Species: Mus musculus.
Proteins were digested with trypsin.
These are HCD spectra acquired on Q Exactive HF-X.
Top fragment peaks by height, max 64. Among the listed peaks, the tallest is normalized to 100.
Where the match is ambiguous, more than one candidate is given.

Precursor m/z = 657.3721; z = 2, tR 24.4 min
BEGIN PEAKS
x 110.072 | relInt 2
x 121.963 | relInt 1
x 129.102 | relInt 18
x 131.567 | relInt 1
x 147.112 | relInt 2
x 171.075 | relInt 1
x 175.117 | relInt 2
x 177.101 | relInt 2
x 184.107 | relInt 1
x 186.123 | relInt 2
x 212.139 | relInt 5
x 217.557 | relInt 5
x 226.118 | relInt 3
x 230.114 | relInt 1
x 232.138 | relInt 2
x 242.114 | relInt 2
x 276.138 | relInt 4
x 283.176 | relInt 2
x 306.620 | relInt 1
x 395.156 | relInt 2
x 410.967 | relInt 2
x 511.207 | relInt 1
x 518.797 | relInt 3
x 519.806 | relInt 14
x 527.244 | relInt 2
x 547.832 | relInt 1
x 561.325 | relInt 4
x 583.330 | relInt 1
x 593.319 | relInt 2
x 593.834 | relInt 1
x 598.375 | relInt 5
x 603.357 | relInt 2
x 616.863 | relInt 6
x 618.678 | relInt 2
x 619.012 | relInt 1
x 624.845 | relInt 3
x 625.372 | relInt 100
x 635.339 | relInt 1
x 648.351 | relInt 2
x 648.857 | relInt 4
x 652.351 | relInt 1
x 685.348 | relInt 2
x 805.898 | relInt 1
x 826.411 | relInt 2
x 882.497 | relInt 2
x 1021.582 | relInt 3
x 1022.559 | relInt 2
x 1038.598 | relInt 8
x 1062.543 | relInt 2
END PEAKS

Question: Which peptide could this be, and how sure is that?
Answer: KM[Oxidation]PLTEPLRGR
ID confidence: 98%
Lower-ranked matches: none

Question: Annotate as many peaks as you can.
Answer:
y1	175.12
y2	232.14
y5	598.38
y9	1038.60
y9^2	519.81
y10^2	593.32
b2	276.14
y9-NH3	1021.58
y10-CH4SO^2	561.33
b2-CH4SO	212.14
p-CH4SO^2	625.37
p-NH3^2	648.86

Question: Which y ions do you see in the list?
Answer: y1, y2, y5, y9 and y10.